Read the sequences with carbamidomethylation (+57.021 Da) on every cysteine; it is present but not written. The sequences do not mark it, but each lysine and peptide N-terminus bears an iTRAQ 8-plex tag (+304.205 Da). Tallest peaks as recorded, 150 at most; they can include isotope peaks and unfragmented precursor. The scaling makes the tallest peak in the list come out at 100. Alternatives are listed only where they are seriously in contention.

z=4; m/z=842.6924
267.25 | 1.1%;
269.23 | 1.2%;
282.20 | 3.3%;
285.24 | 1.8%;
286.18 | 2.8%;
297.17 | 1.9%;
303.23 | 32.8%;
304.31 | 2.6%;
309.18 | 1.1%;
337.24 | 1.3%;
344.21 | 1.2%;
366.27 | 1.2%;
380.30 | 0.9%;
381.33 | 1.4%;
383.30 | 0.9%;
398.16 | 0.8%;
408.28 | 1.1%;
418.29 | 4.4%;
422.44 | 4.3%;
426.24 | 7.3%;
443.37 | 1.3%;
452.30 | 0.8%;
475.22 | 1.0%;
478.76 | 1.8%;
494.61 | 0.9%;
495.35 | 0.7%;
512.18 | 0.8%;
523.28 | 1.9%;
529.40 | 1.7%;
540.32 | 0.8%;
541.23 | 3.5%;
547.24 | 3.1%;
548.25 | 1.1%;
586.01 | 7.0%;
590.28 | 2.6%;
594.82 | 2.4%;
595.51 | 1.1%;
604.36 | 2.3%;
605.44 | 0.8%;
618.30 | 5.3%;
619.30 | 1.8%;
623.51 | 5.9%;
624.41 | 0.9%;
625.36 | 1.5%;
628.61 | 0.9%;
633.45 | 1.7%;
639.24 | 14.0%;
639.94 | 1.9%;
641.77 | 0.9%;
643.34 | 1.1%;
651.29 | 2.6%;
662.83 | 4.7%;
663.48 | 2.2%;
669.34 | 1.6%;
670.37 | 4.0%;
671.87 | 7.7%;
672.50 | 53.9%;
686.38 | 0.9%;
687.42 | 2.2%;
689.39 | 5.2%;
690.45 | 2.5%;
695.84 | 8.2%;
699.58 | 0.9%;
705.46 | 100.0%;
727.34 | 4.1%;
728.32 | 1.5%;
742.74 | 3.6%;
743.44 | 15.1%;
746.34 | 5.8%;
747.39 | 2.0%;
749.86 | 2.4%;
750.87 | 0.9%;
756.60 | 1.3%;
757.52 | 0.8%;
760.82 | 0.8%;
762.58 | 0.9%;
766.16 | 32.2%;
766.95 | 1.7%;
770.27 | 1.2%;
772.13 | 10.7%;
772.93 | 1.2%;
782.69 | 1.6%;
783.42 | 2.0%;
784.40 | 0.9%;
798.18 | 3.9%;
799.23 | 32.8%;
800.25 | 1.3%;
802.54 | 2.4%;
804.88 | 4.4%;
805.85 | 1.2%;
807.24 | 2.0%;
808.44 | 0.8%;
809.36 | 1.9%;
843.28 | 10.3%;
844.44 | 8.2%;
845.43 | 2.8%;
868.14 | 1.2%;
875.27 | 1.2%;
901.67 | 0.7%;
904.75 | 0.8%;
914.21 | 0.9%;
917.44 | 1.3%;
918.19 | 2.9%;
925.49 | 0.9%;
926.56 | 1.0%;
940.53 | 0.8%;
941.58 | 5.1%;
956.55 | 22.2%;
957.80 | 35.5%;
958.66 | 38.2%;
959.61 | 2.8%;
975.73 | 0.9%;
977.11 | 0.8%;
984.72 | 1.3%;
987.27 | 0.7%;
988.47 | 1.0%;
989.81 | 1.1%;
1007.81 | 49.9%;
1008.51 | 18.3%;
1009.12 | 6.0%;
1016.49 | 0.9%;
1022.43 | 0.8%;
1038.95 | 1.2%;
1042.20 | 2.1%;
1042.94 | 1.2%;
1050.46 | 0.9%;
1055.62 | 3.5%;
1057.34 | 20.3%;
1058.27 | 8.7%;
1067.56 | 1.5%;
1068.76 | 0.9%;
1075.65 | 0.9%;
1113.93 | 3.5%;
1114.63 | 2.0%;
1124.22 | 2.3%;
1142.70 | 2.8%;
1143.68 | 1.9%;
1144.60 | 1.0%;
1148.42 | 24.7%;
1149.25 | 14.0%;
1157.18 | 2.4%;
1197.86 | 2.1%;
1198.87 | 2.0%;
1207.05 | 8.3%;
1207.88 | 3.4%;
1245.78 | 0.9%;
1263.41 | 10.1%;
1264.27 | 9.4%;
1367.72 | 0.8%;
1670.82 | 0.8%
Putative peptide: VAEPSEASLGPRGDPM[+15.9949]VVLSVIPGAAEDQR
Confidence: firm
Modified residues: oxidation on M16
Theoretical neutral mass: 3366.7396 Da
Error: +0.3 ppm
Bonds covered: 14 of 29
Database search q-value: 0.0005
Order taken from the database: V1-E3, P4-M16, Q29-R30
Ion assignments: 286.18 -> y2-NH3; 303.23 -> y2; 418.29 -> y3; 422.44 -> y8²⁺; 547.24 -> y4; 548.25 -> y4 M+1; 604.36 -> b3; 605.44 -> b3 M+1; 618.30 -> y5; 619.30 -> y5 M+1; 689.39 -> y6; 690.45 -> y6 M+1; 746.34 -> y7; 747.39 -> y7 M+1; 956.55 -> y9; 957.80 -> b16²⁺; 1007.81 -> b17²⁺; 1055.62 -> y10; 1057.34 -> b18²⁺; 1142.70 -> y11; 1143.68 -> y11 M+1; 1148.42 -> b20-H2O²⁺; 1157.18 -> b20²⁺; 1207.05 -> b21²⁺; 1263.41 -> b22²⁺

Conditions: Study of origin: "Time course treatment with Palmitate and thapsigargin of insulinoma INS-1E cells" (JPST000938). The sample analysed here came from Rattus rattus. Experimental condition: material: INS-1E insulinoma cells; strain: INS-1E. Proteolysis was carried out with trypsin. Fragmentation: CID; instrument: LTQ Orbitrap Velos. Fragment masses are of low resolution, good to about 0.5 m/z.